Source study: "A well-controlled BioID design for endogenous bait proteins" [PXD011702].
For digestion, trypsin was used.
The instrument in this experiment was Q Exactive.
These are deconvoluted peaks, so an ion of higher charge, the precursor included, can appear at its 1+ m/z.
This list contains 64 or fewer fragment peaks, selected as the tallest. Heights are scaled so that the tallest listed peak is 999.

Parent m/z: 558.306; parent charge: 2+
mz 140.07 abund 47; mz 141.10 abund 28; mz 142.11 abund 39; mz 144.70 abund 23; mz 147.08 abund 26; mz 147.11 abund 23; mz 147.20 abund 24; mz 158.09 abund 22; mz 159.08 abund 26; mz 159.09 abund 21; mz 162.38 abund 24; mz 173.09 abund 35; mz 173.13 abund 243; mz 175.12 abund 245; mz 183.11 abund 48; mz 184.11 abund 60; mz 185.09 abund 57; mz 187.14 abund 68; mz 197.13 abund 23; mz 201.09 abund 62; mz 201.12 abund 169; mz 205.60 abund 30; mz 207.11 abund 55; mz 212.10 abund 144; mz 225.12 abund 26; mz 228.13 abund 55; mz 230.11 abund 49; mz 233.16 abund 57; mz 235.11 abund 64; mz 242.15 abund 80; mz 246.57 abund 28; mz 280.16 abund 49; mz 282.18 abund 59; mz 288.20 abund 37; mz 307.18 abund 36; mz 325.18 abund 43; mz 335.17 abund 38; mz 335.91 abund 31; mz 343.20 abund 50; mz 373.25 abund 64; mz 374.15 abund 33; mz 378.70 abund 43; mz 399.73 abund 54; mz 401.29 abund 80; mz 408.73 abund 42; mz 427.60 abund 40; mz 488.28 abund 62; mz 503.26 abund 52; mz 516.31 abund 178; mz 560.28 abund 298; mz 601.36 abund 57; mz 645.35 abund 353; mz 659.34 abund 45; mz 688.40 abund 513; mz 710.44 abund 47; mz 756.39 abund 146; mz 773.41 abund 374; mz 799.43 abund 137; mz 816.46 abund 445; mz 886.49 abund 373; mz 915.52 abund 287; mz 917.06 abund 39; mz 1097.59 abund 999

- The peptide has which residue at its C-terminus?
  Arginine [R].

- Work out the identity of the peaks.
  175.12 -> y1 +R; 288.20 -> y2 +L; 401.29 -> y3 +L; 516.31 -> y4 +D; 645.35 -> y5 +E; 773.41 -> y6 +Q; 886.49 -> y7 +L; 230.11 -> b2 +QT; 343.20 -> b3 +L; 158.09 -> y1-NH3; 756.39 -> y6-NH3; 378.70 -> y6-NH3²⁺; 212.10 -> b2-H2O; 325.18 -> b3-H2O

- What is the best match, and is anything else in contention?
  QTLQEDLLR [0.99]

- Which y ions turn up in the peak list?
  y1, y2, y3, y4, y5, y6 and y7.

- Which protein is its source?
  DNA mismatch repair protein Msh2 (MSH2, P43246), residues 374 to 382.